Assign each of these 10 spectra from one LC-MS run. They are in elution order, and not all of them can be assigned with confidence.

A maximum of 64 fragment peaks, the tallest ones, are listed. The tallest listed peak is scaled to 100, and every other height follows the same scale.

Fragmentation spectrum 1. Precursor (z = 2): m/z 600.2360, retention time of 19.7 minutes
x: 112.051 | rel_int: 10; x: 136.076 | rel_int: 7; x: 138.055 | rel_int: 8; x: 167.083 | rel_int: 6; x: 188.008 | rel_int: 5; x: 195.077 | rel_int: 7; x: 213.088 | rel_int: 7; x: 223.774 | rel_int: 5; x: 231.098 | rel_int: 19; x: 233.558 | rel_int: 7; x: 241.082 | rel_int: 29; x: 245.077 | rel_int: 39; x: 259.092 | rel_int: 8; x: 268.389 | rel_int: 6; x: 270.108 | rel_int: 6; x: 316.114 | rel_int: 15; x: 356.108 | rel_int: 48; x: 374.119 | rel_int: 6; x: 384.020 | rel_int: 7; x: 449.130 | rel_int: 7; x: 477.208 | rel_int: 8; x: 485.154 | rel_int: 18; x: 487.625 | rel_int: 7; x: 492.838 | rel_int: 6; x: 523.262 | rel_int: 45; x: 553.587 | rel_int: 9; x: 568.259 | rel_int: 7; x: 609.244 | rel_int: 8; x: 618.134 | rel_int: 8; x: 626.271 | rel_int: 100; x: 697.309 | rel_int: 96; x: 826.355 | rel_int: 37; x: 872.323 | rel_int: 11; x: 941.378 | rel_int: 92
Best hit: EEDEACGRQY (prob. 99%)
Chemical formula: C47H70N14O21S; Precursor mass error: +1.2 ppm; Explained intensity: 82%
Assignments:
m/z 626.271: y5
m/z 697.309: y6
m/z 941.378: y8
m/z 356.108: b3-H2O
m/z 523.262: y4
m/z 245.077: internal-ED
m/z 826.355: y7
m/z 241.082: b2-H2O
m/z 231.098: a2
m/z 485.154: b4-H2O
m/z 316.114: internal-DEA
m/z 872.323: b8-H2O
m/z 609.244: y5-NH3
m/z 259.092: b2
m/z 136.076: immonium Y
m/z 374.119: b3

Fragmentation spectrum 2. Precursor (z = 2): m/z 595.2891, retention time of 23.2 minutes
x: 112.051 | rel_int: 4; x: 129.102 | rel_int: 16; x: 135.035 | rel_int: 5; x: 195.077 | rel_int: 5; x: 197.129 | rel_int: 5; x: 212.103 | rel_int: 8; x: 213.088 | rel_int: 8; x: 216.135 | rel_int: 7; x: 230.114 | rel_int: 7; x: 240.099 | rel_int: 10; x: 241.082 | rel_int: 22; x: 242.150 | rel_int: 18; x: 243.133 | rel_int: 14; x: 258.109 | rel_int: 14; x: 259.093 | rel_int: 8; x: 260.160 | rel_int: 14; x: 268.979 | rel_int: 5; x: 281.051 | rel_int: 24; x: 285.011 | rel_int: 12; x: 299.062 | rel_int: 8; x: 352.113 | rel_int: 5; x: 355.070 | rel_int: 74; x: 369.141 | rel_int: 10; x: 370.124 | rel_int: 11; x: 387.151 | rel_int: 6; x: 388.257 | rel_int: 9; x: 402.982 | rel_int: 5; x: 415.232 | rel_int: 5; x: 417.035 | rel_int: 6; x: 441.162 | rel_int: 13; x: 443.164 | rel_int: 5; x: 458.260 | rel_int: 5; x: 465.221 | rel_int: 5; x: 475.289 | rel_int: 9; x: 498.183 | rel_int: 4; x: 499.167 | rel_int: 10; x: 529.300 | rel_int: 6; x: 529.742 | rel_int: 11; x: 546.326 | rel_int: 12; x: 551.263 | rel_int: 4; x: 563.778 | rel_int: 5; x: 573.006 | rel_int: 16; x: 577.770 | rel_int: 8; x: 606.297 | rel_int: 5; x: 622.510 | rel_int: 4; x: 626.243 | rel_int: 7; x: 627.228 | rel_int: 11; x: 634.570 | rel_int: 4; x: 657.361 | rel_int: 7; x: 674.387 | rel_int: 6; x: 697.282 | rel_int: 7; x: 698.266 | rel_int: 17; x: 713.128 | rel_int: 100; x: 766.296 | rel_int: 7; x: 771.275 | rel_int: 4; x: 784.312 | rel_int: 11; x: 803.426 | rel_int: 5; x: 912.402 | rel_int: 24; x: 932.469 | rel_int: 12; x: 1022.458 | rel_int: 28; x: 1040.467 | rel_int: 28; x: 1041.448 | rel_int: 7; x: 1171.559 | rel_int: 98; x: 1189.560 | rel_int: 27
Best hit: QEEEQASKQI (prob. 99%)
Chemical formula: C48H80N14O21; Precursor mass error: +1.2 ppm; Explained intensity: 39%
Assignments:
m/z 1040.467: b9-H2O
m/z 912.402: b8-H2O
m/z 241.082: b2-NH3
m/z 242.150: y2-H2O
m/z 698.266: b6-NH3
m/z 243.133: y2-NH3
m/z 258.109: b2
m/z 260.160: y2
m/z 932.469: y8
m/z 546.326: y5
m/z 784.312: b7-H2O
m/z 370.124: b3-NH3
m/z 529.742: b9++
m/z 627.228: b5-NH3
m/z 499.167: b4-NH3
m/z 369.141: b3-H2O
m/z 240.099: b2-H2O
m/z 475.289: y4
m/z 388.257: y3
m/z 230.114: a2
m/z 657.361: y6-NH3
m/z 1041.448: b9-NH3
m/z 626.243: b5-H2O
m/z 697.282: b6-H2O
m/z 387.151: b3
m/z 674.387: y6
m/z 529.300: y5-NH3
m/z 458.260: y4-NH3
m/z 415.232: internal-QASK
m/z 803.426: y7
m/z 498.183: b4-H2O

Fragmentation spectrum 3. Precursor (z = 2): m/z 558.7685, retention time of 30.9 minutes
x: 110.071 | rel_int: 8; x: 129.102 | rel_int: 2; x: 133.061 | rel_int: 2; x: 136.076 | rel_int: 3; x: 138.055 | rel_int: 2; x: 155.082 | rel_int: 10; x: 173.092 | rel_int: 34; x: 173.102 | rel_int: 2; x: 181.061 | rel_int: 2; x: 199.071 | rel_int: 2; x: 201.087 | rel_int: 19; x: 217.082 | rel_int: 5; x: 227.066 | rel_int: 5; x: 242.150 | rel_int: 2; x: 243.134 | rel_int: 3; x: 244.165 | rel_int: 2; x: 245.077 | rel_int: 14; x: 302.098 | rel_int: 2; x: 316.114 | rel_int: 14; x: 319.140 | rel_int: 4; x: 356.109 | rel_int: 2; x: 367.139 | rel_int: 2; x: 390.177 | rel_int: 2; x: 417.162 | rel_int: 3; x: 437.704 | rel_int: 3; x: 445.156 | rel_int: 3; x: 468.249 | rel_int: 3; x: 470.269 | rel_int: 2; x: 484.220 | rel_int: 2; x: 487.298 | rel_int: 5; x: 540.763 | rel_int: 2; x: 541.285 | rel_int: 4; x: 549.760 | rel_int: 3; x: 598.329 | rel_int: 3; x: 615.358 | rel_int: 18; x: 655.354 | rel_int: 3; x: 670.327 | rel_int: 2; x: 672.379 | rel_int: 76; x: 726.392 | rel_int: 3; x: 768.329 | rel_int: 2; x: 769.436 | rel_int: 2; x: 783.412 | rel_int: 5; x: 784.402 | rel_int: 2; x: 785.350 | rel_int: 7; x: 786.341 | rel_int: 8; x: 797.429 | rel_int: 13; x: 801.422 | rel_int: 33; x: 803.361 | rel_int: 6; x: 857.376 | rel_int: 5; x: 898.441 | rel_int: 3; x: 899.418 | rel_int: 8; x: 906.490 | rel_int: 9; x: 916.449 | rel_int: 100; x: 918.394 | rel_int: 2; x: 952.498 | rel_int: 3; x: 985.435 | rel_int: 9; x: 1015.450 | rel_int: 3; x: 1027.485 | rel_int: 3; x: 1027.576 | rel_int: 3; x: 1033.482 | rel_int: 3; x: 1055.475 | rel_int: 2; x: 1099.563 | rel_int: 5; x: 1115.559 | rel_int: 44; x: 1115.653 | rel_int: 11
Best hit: AEDEGGARAQL (prob. 99%)
Chemical formula: C44H73N15O19; Precursor mass error: +1.5 ppm; Explained intensity: 69%
Assignments:
m/z 916.449: y9
m/z 672.379: y7
m/z 173.092: a2
m/z 801.422: y8
m/z 201.087: b2
m/z 615.358: y6
m/z 245.077: internal-ED
m/z 316.114: b3
m/z 985.435: b10
m/z 786.341: b8
m/z 899.418: y9-NH3
m/z 487.298: y4
m/z 783.412: y8-H2O
m/z 857.376: b9
m/z 217.082: internal-ED-CO
m/z 227.066: internal-ED-H2O
m/z 417.162: a4
m/z 655.354: y7-NH3
m/z 549.760: p-H2O++
m/z 445.156: b4
m/z 898.441: y9-H2O
m/z 243.134: y2-NH3
m/z 598.329: y6-NH3
m/z 1027.485: y10-H2O
m/z 242.150: y2-H2O
m/z 302.098: internal-DEG
m/z 470.269: y4-NH3
m/z 484.220: b10-H2O++
m/z 784.402: y8-NH3
m/z 768.329: b8-H2O

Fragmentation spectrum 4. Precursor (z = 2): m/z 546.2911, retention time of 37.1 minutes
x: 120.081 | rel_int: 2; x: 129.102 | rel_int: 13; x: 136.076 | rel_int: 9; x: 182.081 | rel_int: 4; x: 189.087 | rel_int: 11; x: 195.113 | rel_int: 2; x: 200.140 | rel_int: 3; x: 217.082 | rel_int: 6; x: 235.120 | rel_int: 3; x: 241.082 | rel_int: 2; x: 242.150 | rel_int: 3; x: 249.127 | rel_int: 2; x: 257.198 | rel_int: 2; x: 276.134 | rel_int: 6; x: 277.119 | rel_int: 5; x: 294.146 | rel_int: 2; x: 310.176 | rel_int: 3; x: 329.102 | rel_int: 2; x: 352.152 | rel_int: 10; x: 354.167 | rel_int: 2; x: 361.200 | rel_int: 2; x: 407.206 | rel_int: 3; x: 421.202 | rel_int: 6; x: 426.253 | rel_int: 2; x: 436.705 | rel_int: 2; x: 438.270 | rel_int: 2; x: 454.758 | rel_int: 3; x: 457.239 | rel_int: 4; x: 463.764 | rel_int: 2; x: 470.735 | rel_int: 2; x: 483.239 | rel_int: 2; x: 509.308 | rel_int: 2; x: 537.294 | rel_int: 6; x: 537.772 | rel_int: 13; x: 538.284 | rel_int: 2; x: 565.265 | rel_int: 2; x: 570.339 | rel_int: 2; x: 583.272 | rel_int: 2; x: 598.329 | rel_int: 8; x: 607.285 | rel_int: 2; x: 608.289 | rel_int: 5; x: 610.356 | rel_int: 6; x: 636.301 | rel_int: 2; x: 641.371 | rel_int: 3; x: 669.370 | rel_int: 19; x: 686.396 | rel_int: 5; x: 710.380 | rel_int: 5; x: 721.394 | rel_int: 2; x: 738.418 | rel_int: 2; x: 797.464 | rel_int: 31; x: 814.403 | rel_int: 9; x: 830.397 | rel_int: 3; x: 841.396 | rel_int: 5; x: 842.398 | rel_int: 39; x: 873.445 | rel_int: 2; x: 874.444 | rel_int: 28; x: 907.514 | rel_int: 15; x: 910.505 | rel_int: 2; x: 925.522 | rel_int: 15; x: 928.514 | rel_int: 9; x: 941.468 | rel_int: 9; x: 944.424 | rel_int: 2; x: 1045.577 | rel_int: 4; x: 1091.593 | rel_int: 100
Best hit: (pyro)-QELQTAKKY (prob. 90%)
Chemical formula: C49H78N12O16; Precursor mass error: +1.6 ppm; Explained intensity: 13%
Assignments:
m/z 537.772: p-NH3++
m/z 136.076: immonium Y
m/z 610.356: y5
m/z 182.081: y1
m/z 310.176: y2
m/z 738.418: y6
m/z 509.308: y4
m/z 721.394: y6-NH3
m/z 361.200: y6-NH3++
m/z 636.301: b6-H2O
m/z 426.253: y7++
m/z 438.270: y3
m/z 354.167: b3
m/z 565.265: b5-H2O
m/z 910.505: b8
m/z 241.082: b2
m/z 583.272: b5
Probable second peptide in the scan: SEYARPHVM (2+, m/z 545.26): b2 217.082, y2 249.127, y4 483.239, b5 607.285, y6 710.380, b7 841.396, y7 873.445

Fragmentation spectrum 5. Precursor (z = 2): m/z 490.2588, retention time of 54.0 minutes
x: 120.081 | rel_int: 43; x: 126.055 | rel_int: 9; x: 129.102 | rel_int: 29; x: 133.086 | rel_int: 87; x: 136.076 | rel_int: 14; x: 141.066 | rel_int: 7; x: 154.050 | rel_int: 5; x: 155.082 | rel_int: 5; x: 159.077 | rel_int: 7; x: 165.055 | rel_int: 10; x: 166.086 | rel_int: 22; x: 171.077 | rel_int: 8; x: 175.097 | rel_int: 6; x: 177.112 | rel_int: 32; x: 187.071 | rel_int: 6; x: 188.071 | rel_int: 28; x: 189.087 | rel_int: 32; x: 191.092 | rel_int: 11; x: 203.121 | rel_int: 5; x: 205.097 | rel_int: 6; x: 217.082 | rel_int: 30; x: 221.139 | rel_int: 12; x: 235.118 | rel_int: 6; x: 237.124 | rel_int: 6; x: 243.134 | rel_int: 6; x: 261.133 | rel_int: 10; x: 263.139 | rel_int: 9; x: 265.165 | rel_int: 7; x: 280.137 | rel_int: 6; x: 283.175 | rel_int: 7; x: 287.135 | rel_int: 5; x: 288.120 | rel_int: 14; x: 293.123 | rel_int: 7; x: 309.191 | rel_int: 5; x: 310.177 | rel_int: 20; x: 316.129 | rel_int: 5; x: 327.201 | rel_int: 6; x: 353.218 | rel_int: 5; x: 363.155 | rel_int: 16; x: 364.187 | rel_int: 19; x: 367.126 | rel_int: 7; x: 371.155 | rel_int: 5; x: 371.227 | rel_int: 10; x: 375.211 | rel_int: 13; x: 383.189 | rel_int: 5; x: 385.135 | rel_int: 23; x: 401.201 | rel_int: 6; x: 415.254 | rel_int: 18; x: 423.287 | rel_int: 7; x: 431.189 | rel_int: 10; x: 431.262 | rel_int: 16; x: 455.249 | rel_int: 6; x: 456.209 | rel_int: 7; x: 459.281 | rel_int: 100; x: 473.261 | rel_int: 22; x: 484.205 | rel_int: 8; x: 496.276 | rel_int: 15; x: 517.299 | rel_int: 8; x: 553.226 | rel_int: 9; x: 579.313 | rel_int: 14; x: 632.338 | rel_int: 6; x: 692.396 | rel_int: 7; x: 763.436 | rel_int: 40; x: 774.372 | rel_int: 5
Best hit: SEALSKPTF (prob. 99%)
Chemical formula: C44H70N10O15; Precursor mass error: +0.9 ppm; Explained intensity: 26%
Assignments:
m/z 120.081: immonium F
m/z 763.436: y7
m/z 189.087: a2
m/z 217.082: b2
m/z 166.086: y1
m/z 364.187: y3
m/z 579.313: y5
m/z 288.120: b3
m/z 692.396: y6
m/z 401.201: b4
m/z 327.201: internal-KPT
m/z 383.189: b4-H2O
m/z 309.191: internal-KPT-H2O

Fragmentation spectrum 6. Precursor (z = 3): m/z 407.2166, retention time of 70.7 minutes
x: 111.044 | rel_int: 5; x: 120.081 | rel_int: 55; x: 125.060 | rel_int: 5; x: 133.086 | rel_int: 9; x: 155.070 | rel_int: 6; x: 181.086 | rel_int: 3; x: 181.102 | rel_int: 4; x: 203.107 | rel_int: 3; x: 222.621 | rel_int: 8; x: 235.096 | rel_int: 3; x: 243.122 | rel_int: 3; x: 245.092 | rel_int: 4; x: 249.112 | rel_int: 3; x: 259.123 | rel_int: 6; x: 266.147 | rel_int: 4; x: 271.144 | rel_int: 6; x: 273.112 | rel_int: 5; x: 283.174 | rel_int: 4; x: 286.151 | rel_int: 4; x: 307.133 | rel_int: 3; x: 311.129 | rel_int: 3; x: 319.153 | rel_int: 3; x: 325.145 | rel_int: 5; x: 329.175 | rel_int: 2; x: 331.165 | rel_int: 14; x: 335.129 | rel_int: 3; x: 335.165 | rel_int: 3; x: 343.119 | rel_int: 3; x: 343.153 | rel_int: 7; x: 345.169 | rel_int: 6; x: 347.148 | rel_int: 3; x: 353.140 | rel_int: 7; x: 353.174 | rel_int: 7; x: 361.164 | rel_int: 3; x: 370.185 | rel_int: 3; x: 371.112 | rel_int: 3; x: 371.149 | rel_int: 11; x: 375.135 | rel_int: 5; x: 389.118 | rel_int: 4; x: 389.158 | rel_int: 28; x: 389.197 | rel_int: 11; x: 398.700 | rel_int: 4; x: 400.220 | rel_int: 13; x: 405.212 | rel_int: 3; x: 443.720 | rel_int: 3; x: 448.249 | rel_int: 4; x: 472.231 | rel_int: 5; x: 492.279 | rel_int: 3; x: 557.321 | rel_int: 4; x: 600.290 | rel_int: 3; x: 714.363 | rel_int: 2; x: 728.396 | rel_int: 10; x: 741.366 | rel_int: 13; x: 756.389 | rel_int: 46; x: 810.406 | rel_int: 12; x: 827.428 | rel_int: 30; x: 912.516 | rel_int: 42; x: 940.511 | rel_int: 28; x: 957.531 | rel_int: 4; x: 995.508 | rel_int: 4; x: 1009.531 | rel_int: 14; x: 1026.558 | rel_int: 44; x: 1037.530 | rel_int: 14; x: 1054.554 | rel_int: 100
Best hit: REWQRALNF (prob. 99%)
Chemical formula: C55H82N18O14; Precursor mass error: +1.8 ppm; Explained intensity: 59%
Assignments:
m/z 1054.554: b8
m/z 120.081: immonium F
m/z 756.389: b5
m/z 1026.558: a8
m/z 912.516: a7
m/z 827.428: b6
m/z 940.511: b7
m/z 1037.530: b8-NH3
m/z 810.406: b6-NH3
m/z 728.396: a5
m/z 472.231: b3
m/z 286.151: b2
m/z 370.185: b5-NH3++
m/z 405.212: b6-H2O++
m/z 600.290: b4

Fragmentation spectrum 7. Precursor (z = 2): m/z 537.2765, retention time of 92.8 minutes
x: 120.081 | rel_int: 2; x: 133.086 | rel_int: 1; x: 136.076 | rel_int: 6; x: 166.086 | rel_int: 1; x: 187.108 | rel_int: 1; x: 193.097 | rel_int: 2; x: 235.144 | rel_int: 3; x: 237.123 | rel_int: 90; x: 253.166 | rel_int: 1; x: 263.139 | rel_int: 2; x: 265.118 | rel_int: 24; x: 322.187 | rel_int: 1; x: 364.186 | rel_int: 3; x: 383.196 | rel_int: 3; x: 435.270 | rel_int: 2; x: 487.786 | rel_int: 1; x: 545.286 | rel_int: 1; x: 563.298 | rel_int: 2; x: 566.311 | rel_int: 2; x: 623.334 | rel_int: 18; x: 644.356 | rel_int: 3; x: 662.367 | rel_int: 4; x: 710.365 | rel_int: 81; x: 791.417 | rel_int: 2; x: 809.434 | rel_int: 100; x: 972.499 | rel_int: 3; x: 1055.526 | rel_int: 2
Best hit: TYVSGMLRF (prob. 99%)
Chemical formula: C49H76N12O13S; Precursor mass error: +0.8 ppm; Explained intensity: 94%
Assignments:
m/z 809.434: y7
m/z 237.123: a2
m/z 710.365: y6
m/z 265.118: b2
m/z 623.334: y5
m/z 136.076: immonium Y
m/z 364.186: b3
m/z 235.144: internal-YV-CO
m/z 972.499: y8
m/z 566.311: y4
m/z 791.417: y7-H2O
m/z 120.081: immonium F
m/z 435.270: y3
m/z 263.139: internal-YV
m/z 322.187: y2
m/z 187.108: internal-VS
m/z 166.086: y1

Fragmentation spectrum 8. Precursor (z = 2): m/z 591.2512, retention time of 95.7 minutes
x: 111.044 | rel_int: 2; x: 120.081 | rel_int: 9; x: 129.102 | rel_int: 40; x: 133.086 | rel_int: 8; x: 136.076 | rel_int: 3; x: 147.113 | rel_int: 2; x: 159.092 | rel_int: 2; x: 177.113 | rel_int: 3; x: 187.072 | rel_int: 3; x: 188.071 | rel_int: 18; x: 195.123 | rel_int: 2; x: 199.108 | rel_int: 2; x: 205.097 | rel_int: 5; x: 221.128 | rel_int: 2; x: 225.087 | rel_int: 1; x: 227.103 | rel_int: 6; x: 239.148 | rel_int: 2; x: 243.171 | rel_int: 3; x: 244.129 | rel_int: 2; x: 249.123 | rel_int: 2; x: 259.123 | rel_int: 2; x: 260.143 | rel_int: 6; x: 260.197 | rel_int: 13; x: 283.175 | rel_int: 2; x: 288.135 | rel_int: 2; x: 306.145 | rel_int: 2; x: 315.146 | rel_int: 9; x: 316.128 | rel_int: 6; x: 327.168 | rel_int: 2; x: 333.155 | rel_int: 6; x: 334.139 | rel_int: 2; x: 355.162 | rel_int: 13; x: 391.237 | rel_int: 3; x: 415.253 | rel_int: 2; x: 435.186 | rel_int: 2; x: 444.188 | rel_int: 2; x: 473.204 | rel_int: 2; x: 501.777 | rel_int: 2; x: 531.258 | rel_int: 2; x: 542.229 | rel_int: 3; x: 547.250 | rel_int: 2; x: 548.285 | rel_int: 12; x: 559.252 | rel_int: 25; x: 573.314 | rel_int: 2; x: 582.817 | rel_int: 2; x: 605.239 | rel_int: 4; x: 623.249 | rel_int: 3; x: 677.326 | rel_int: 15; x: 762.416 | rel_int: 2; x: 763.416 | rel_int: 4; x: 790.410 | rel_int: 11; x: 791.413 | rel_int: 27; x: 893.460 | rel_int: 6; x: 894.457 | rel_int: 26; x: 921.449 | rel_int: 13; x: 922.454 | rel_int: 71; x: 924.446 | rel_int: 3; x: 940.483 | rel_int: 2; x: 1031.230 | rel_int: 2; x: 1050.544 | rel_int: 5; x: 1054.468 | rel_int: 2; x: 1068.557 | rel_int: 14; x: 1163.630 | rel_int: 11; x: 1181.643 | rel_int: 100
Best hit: GEFTGMPEQW (prob. 90%)
Chemical formula: C53H72N12O17S; Precursor mass error: +1.6 ppm; Explained intensity: 15%
Assignments:
m/z 559.252: y4
m/z 315.146: y2-H2O
m/z 120.081: immonium F
m/z 333.155: y2
m/z 316.128: b3-H2O
m/z 205.097: y1
m/z 605.239: b6-H2O
m/z 623.249: b6
m/z 542.229: y4-NH3
m/z 187.072: b2
m/z 159.092: immonium W
m/z 334.139: b3
m/z 435.186: b4
m/z 306.145: a3
m/z 444.188: y3-H2O

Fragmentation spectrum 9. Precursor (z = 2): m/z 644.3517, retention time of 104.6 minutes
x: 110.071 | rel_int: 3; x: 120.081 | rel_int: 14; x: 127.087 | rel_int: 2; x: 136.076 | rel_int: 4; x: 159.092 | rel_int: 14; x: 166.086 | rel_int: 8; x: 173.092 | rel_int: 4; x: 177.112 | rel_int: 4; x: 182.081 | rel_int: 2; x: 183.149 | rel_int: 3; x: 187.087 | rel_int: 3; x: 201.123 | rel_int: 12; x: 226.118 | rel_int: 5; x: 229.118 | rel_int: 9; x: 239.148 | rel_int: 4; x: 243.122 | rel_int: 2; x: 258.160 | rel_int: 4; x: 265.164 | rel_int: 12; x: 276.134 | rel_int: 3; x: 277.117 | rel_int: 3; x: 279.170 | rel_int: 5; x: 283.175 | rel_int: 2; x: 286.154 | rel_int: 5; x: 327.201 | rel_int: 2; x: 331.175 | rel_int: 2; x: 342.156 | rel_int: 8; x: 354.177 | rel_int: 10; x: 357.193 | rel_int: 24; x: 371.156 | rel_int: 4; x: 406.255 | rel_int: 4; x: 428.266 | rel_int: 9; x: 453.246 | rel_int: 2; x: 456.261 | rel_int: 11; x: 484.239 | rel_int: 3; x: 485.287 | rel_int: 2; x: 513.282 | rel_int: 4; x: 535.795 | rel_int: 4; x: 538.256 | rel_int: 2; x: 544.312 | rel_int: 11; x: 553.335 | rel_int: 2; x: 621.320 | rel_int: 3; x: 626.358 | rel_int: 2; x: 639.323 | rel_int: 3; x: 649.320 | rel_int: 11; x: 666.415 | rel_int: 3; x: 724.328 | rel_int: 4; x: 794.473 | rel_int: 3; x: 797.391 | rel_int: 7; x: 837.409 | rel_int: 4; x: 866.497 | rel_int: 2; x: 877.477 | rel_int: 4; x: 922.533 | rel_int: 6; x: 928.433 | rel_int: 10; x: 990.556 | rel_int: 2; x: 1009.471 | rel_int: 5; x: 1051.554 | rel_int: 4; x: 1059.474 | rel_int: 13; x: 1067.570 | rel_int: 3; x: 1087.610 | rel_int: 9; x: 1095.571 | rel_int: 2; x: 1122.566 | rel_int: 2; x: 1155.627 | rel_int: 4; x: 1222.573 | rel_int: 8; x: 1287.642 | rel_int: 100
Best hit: AEPLDKVLQQF (prob. 90%)
Chemical formula: C59H94N14O18; Precursor mass error: +1.4 ppm; Explained intensity: 14%
Assignments:
m/z 120.081: immonium F
m/z 544.312: y9++
m/z 1087.610: y9
m/z 166.086: y1
m/z 877.477: y7
m/z 173.092: a2
m/z 535.795: y9-NH3++
m/z 276.134: y2-H2O
m/z 277.117: y2-NH3
m/z 990.556: y8
m/z 866.497: b8

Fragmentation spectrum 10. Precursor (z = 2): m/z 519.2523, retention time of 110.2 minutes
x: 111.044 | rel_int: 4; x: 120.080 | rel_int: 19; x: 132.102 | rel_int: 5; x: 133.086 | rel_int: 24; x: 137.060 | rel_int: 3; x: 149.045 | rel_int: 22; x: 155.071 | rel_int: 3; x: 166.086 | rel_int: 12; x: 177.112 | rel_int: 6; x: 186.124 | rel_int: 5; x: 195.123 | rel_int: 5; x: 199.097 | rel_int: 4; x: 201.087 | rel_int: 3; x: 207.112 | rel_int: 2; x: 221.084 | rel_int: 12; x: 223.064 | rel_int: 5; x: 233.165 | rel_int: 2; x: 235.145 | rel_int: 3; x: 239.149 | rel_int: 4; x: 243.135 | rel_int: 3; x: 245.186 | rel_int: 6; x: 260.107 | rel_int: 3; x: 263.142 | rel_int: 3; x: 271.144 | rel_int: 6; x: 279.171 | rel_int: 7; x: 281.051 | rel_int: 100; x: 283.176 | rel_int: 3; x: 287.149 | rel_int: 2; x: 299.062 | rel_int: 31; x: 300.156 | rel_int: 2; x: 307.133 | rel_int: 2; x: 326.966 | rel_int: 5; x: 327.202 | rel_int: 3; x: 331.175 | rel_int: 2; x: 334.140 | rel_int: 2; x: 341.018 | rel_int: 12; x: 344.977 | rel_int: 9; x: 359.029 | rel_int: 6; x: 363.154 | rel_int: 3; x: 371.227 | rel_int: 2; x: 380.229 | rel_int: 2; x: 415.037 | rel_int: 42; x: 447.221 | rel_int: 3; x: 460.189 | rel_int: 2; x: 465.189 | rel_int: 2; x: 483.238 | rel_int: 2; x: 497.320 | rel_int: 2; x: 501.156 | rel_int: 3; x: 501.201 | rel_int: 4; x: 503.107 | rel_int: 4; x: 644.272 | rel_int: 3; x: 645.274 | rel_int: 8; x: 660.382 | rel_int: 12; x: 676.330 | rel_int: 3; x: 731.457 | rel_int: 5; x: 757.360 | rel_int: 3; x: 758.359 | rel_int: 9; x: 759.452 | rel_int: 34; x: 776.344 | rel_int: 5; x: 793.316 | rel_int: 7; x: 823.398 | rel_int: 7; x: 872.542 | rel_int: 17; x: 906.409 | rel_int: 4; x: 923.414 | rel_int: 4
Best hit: AEMQFGELL (prob. 75%); alternatively AEGMFGAELL (prob. 15%)
Assignments (first sequence):
m/z 120.080: immonium F
m/z 793.316: b7
m/z 245.186: y2
m/z 132.102: y1
m/z 906.409: b8
m/z 201.087: b2
m/z 460.189: b4

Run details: The sample was sourced from Homo sapiens. Experimental condition: material: primary tumor tissue (sigmoid colon); clinical group: colon adenocarcinoma; extract: HLA class I peptides (W6/32 immunoprecipitation). Protease treatment was omitted before the peptides were measured. Acquired on Orbitrap Ascend.